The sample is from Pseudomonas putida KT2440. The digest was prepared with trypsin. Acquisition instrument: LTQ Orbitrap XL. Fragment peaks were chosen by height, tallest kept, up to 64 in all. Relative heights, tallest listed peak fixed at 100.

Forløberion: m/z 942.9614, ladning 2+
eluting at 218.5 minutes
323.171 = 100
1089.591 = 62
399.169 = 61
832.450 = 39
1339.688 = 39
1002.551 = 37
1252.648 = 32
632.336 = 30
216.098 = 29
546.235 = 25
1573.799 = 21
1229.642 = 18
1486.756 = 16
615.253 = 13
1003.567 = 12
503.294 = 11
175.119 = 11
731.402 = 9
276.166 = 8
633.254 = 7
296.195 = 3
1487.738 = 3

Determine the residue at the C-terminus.
That is arginine (R).

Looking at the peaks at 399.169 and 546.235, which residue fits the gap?
The gap comes to 147.066. The residue that fits is phenylalanine (F), residue mass 147.068.

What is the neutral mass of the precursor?
The expression (m/z − 1.00728) × 2 evaluates to 1883.908 Da.

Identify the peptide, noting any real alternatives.
[Gln->pyro-Glu]-QVGMFSYSGLTVEQVTR (confidence 99%)

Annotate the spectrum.
ion	m/z
y1	175.119
y2	276.166
b4	399.169
y4	503.294
b5	546.235
b6-H2O	615.253
y5	632.336
y6	731.402
y7	832.450
y9	1002.551
y10	1089.591
y11	1252.648
y12	1339.688
y13	1486.756